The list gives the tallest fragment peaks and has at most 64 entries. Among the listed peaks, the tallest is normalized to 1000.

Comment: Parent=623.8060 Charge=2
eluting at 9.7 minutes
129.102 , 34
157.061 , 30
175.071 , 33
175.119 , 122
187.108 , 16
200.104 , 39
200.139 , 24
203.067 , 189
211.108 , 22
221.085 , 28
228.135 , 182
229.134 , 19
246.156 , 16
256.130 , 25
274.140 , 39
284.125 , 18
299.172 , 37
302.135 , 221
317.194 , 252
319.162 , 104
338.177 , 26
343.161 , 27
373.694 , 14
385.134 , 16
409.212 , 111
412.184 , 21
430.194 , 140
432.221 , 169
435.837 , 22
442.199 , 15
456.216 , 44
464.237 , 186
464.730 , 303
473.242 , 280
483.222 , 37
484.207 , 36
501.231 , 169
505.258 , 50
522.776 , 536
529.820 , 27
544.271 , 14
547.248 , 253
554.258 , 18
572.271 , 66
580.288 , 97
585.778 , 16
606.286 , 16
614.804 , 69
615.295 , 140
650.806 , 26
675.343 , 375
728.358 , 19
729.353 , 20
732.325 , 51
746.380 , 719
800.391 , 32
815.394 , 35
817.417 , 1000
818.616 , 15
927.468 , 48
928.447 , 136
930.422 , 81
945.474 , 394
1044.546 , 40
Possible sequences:
  SDVQAAKDDAAR - 0.99
Modified residues: none; Molecular formula: C49H83N17O21; Monoisotopic mass: 1245.5949 Da; Intensity explained: 92%; Backbone bonds with an ion: 11 of 11; Observed mass: 1245.597 Da; Order taken from the database: none
Fragment ions:
- a2, 175.071
- y1, 175.119
- int(QA), 200.104
- int(AK), 200.139
- b2, 203.067
- int(VQ), 228.135
- y2, 246.156
- a3, 274.140
- b3-H2O, 284.125
- int(VQA), 299.172
- b3, 302.135
- y3, 317.194
- y6 2+, 338.177
- int(DVQ), 343.161
- y7 2+, 373.694
- y8 2+, 409.212
- b4-H2O, 412.184
- b4, 430.194
- y4, 432.221
- y9-H2O 2+, 464.237
- y9-NH3 2+, 464.730
- y9 2+, 473.242
- b5-H2O, 483.222
- b5-NH3, 484.207
- b5, 501.231
- y10 2+, 522.776
- a6, 544.271
- y5, 547.248
- b6-H2O, 554.258
- b6, 572.271
- y11 2+, 580.288
- precursor-H2O 2+, 614.804
- precursor-NH3 2+, 615.295
- y6, 675.343
- y7-NH3, 729.353
- y7, 746.380
- y8-NH3, 800.391
- b8, 815.394
- y8, 817.417
- y9-H2O, 927.468
- y9-NH3, 928.447
- b9, 930.422
- y9, 945.474
- y10, 1044.546

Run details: Protease: trypsin. The mass spectrometer used was LTQ Orbitrap Elite, with HCD as the fragmentation method.